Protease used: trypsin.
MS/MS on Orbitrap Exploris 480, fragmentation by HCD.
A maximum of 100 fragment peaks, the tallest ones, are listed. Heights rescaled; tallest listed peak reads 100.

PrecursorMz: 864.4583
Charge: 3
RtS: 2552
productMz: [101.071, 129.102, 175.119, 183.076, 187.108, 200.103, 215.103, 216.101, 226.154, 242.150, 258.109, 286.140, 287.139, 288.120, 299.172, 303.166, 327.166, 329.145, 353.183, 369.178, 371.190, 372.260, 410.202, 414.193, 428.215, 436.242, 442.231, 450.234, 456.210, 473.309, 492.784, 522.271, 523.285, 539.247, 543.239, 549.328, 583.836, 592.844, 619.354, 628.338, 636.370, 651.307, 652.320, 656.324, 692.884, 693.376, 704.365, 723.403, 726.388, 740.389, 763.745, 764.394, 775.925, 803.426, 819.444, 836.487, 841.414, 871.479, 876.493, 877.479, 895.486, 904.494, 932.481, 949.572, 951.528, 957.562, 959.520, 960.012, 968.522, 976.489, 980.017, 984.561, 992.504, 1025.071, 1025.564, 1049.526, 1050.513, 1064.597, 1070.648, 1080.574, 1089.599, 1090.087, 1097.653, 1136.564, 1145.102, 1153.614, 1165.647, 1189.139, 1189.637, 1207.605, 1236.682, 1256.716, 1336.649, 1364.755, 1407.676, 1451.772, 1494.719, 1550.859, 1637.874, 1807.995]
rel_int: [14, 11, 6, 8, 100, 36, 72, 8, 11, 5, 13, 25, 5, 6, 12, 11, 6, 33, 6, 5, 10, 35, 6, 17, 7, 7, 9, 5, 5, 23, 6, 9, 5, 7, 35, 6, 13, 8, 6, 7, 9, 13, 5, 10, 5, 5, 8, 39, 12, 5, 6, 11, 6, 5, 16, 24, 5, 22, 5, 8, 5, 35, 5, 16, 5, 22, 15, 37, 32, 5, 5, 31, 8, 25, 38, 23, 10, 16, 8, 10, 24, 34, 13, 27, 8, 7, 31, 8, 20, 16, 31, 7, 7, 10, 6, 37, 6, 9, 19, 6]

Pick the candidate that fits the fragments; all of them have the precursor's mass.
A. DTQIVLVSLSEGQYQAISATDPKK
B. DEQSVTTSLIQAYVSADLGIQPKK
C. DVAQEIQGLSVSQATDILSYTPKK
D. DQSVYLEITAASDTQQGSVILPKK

C, DVAQEIQGLSVSQATDILSYTPKK.

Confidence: confident
Peak assignments: 101.071 is immonium Q | 129.102 is y(1)-H2O | 187.108 is a(2) | 200.103 is internal-AQ | 215.103 is b(2) | 226.154 is internal-PK | 242.150 is internal-IQ | 258.109 is internal-QE | 286.140 is b(3) | 288.120 is internal-ATD | 299.172 is internal-VAQ | 329.145 is internal-AQE | 353.183 is internal-QEI-H2O | 371.190 is internal-QEI | 372.260 is y(3) | 428.215 is internal-VAQE | 442.231 is internal-AQEI | 473.309 is y(4) | 543.239 is b(5) | 636.370 is y(5) | 656.324 is b(6) | 723.403 is y(6) | 726.388 is y(13)²⁺ | 775.925 is y(14)²⁺ | 819.444 is y(15)²⁺ | 836.487 is y(7) | 895.486 is y(17)-H2O²⁺ | 904.494 is y(17)²⁺ | 949.572 is y(8) | 959.520 is y(18)-H2O²⁺ | 960.012 is y(18)-NH3²⁺ | 968.522 is y(18)²⁺ | 1025.071 is y(19)²⁺ | 1025.564 is y(19)²⁺+i | 1064.597 is y(9) | 1080.574 is y(20)-H2O²⁺ | 1145.102 is y(21)-NH3²⁺ | 1153.614 is y(21)²⁺ | 1165.647 is y(10) | 1189.139 is y(22)²⁺ | 1189.637 is y(22)²⁺+i | 1236.682 is y(11) | 1451.772 is y(13) | 1637.874 is y(15)